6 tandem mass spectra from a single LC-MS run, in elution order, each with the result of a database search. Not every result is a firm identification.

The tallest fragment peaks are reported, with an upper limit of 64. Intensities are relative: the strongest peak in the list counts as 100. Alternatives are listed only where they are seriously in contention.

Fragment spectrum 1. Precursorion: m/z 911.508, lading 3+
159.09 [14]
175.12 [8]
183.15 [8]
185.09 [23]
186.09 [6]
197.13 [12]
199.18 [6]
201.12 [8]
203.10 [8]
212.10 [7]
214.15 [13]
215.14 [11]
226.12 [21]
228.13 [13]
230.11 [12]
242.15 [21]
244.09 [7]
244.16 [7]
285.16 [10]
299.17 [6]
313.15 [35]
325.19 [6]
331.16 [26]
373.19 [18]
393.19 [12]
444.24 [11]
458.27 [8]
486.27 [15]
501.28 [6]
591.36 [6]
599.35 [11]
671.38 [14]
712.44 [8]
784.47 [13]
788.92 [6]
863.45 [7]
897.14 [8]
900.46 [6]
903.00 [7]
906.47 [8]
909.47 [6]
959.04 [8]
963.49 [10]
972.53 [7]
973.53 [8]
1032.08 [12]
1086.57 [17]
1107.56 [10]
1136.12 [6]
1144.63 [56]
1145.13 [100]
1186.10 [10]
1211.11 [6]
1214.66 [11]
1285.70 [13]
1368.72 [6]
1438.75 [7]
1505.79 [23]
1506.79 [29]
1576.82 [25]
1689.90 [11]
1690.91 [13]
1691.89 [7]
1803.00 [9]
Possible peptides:
1. TTQIPQFLLLAGYAKNGMIGITQPR at M+1 (confidence 0.99)
Protein's organism: Drosophila melanogaster | Neutral mass: 2731.502 Da (M+1 peak)
Labelled peaks:
y1 +R: 175.12
y4 +TQP: 501.28
y6 +GI: 671.38
y7 +I: 784.47
y9 +GM: 972.53
y10 +N: 1086.57
y11 +K: 1214.66
y12 +A: 1285.70
y14 +GY: 1505.79
y15 +A: 1576.82
y15++: 788.92
y16 +L: 1689.90
y17 +L: 1803.00
y19++ +FL: 1032.08
y21++ +PQ: 1144.63
b2 +TT: 203.10
b3 +Q: 331.16
b4 +I: 444.24
y5-NH3++: 299.17
y21-NH3++: 1136.12
b2-H2O: 185.09
b3-H2O: 313.15
internal-IT-H2O: 197.13
internal-TQ-H2O: 212.10
internal-QI-CO: 214.15
internal-IT: 215.14
internal-PQ: 226.12
internal-TQ: 230.11
internal-QI: 242.15
internal-PQF: 373.19
internal-IPQF: 486.27
internal-PQFLL: 599.35
internal-PQFLLL: 712.44
y9 13C: 973.53
y21++ 13C: 1145.13
y14 13C: 1506.79
y16 13C: 1690.91

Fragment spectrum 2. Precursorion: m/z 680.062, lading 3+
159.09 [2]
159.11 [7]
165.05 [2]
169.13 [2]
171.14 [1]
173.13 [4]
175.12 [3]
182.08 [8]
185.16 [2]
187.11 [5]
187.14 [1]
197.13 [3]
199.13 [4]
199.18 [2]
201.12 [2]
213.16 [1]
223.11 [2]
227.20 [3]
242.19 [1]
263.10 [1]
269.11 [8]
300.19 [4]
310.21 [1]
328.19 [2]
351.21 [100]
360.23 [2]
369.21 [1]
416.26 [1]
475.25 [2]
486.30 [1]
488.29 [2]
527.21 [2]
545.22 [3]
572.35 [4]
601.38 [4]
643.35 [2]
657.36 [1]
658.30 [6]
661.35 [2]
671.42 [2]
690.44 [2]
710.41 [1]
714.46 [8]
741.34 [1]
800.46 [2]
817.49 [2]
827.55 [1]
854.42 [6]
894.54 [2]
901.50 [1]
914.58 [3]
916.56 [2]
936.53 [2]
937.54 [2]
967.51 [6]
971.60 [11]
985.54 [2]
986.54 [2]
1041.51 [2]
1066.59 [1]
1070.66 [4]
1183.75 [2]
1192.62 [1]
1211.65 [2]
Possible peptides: not identified
Neutral mass: 2037.164 Da

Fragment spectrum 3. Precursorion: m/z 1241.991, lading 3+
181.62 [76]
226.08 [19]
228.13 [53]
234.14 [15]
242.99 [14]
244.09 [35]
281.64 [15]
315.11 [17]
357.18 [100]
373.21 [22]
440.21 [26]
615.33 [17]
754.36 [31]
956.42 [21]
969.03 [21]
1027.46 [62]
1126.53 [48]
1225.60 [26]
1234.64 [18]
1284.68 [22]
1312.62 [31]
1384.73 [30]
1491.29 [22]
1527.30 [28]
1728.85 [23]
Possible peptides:
1. INELTTANVSLVSIKSKLEQELSVVASDYEEVSK at M+1 (confidence 0.80)
2. INELTTAN[+0.9840]VSLVSIKSKLEQELSVVASDYEEVSK (confidence 0.05)
Either deamidation, or the instrument picked a heavier isotope.
Protein's organism: Drosophila melanogaster | Neutral mass: 3722.951 Da (M+1 peak)
Labelled peaks, taking the likeliest candidate:
y2 +SK: 234.14
y6: 754.36
y8 +SD: 956.42
y9 +A: 1027.46
y10 +V: 1126.53
y11 +V: 1225.60
y12 +S: 1312.62
y22++: 1234.64
b2 +IN: 228.13
b3 +E: 357.18
internal-NE-H2O: 226.08
internal-NE: 244.09

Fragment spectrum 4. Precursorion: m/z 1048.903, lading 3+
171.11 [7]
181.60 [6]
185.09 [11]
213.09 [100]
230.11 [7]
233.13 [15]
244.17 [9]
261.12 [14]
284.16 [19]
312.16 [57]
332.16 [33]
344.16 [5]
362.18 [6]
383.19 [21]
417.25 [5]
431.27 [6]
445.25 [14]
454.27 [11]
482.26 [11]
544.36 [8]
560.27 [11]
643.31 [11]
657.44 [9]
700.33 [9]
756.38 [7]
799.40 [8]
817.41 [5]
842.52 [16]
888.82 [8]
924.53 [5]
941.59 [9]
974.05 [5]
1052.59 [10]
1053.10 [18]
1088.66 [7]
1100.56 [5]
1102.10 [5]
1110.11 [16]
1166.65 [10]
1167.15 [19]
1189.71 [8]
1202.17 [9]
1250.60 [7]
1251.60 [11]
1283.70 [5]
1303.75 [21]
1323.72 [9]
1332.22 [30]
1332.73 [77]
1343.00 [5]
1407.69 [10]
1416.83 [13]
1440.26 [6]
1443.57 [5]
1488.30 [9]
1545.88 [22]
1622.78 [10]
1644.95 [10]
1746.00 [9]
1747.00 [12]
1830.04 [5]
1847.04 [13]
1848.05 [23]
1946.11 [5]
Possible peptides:
1. AVPDVPYAIDGTVTTVELNTFVNALLRQK (confidence 0.99)
Neutral mass: 3143.687 Da
Labelled peaks:
y3 +RQK: 431.27
y4 +L: 544.36
y5 +L: 657.44
y7 +NA: 842.52
y8 +V: 941.59
y9 +F: 1088.66
y10 +T: 1189.71
y11 +N: 1303.75
y12 +L: 1416.83
y13 +E: 1545.88
y14 +V: 1644.95
y15 +T: 1746.00
y16 +T: 1847.04
y17 +V: 1946.11
y19++ +GT: 1052.59
y20++ +D: 1110.11
y21++ +I: 1166.65
y22++ +A: 1202.17
y23++ +Y: 1283.70
y24++ +P: 1332.22
b2 +AV: 171.11
b4 +PD: 383.19
b5 +V: 482.26
y24-NH3++: 1323.72
a5: 454.27
internal-VPD: 312.16
internal-PYA: 332.16
internal-PYAI: 445.25
internal-PYAID: 560.27
internal-PDVPYA: 643.31
y19++ 13C: 1053.10
y21++ 13C: 1167.15
y24++ 13C: 1332.73
y15 13C: 1747.00
y16 13C: 1848.05

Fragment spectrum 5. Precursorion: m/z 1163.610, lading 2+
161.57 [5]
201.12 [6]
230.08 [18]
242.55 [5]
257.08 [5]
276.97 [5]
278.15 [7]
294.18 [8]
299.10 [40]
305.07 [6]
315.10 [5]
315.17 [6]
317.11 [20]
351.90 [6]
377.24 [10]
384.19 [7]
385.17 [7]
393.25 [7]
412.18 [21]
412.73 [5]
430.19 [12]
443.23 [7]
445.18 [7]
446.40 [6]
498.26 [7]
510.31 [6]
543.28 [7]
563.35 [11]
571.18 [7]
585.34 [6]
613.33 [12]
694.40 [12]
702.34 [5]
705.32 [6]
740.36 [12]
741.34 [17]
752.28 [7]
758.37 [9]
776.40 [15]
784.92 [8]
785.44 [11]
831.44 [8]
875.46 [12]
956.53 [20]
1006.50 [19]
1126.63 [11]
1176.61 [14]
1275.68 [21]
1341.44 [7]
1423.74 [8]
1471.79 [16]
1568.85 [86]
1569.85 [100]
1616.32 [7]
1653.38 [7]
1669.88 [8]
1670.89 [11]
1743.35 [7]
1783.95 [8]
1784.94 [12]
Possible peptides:
1. N[+0.9840]NSLLNTPPTFGIYVMGLVFK (confidence 0.60)
2. NN[+0.9840]SLLNTPPTFGIYVMGLVFK (confidence 0.35)
The doubt is over which residue is modified.
Protein's organism: Drosophila melanogaster | Neutral mass: 2325.205 Da
Labelled peaks, taking the likeliest candidate:
y2 +FK: 294.18
y3 +V: 393.25
y5 +GL: 563.35
y6 +M: 694.40
y8 +YV: 956.53
y10 +GI: 1126.63
y13 +PTF: 1471.79
y14 +P: 1568.85
y14++: 784.92
y15 +T: 1669.88
y16 +N: 1783.95
b2 +N[+0.9840]N: 230.08
b3 +S: 317.11
b4 +L: 430.19
b5 +L: 543.28
b7 +NT: 758.37
b3-H2O: 299.10
b4-H2O: 412.18
b7-H2O: 740.36
b7-NH3: 741.34
internal-SL: 201.12
internal-NSL: 315.17
internal-PPTF: 443.23
internal-PPTFGI: 613.33
y14 13C: 1569.85
y15 13C: 1670.89
y16 13C: 1784.94

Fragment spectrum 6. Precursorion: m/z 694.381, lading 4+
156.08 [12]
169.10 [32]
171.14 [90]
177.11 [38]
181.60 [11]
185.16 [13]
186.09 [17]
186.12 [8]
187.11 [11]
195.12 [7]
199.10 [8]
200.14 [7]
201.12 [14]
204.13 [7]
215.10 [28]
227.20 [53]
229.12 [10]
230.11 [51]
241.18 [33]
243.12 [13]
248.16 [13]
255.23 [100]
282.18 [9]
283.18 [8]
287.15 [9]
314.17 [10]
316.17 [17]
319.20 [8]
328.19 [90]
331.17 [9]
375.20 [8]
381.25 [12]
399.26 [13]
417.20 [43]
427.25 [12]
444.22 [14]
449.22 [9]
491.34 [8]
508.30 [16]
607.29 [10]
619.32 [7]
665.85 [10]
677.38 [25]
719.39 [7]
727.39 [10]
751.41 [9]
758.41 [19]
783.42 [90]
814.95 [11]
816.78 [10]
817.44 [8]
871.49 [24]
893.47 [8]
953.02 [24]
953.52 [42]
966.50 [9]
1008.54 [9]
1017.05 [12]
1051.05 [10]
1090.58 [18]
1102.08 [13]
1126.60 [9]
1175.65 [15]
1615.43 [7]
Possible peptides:
1. VDLVPAFQYLLK[+57.0215]DAEAEVRAAVATK (confidence 0.70)
Neutral mass: 2773.495 Da
Labelled peaks:
y2 +TK: 248.16
y3 +A: 319.20
y10++: 508.30
y13++ +DAE: 665.85
y14++ +K[+57.0215]: 758.41
y15++ +L: 814.95
y16++ +L: 871.49
y17++ +Y: 953.02
y18++ +Q: 1017.05
y19++ +F: 1090.58
y19+++: 727.39
y21+++ +PA: 783.42
b2 +VD: 215.10
b3 +L: 328.19
b4 +V: 427.25
y4-NH3++: 201.12
y18-NH3++: 1008.54
a2: 187.11
a4: 399.26
internal-PAF: 316.17
internal-LVPA: 381.25
internal-PAFQ: 444.22
internal-PAFQY: 607.29
y17++ 13C: 953.52

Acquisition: Sample from Drosophila melanogaster. Peptides were generated by digestion with trypsin. Data were collected with HCD fragmentation on Orbitrap Eclipse.